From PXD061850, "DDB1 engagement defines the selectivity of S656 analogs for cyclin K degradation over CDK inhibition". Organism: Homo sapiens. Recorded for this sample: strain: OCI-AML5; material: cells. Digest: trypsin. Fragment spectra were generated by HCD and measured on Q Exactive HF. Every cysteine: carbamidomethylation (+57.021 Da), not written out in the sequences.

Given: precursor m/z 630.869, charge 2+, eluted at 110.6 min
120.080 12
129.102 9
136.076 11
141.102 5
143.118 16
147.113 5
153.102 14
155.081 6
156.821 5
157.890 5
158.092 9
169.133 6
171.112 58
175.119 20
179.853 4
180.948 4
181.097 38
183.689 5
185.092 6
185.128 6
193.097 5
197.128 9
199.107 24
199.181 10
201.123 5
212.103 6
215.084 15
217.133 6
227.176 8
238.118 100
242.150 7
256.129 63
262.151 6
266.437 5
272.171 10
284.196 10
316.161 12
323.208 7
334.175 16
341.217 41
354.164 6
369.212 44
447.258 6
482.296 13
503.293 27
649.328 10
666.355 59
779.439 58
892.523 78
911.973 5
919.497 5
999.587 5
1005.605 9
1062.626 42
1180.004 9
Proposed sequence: [+26.0157]-ATGILLYGLASR
Estimated confidence: highly likely, 90%
Modifications: an acetaldehyde adduct on the N-terminus
Calculated mass: 1259.7238 Da
Intensity explained: 80%
Bonds covered: 8 of 11
Protein: Glutamine--tRNA ligase (QARS1, P47897)
Neutral mass: 1259.723 Da
Order not fixed by the main ion series: A1-T2, G8-A10
Annotated peaks:
- 136.076: imm Y
- 158.092: y1-NH3
- 171.112: a2
- 175.119: y1
- 181.097: b2-H2O
- 185.128: LA internal
- 199.107: b2
- 199.181: IL-CO internal
- 227.176: IL internal
- 238.118: b3-H2O
- 242.150: GLA internal
- 256.129: b3
- 262.151: y2
- 284.196: GIL internal
- 316.161: y3-NH3
- 334.175: LYG internal
- 341.217: a4
- 369.212: b4
- 447.258: LLYG internal
- 482.296: b5
- 503.293: y5
- 649.328: y6-NH3
- 666.355: y6
- 779.439: y7
- 892.523: y8
- 999.587: b10
- 1005.605: y9
- 1062.626: y10